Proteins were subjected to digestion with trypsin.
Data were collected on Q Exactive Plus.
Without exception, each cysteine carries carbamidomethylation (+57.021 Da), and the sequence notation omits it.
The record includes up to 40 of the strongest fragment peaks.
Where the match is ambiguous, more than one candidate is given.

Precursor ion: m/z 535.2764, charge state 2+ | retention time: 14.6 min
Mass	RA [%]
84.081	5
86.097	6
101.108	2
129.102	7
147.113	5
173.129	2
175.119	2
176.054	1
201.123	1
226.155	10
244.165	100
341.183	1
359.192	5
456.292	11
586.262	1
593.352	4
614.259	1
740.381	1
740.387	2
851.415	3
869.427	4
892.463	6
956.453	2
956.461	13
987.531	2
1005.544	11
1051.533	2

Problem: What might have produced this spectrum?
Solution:
- ISEM[+15.9949]HPALR, 0.99

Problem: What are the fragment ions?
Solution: y(8) = 956.461; y(4) = 456.292; Imm-L/I = 86.097; y(8)-CH4SO = 892.463; y(5) = 593.352; y(7) = 869.427; y(7)-H2O = 851.415; y(6) = 740.387; y(1) = 175.119; a(2) = 173.129; a(5) = 586.262; b(5) = 614.259; b(2) = 201.123

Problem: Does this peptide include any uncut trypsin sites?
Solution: Missed sites: 0.

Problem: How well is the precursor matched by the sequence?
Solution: The computed m/z is 535.2766; the error is therefore -0.3 ppm.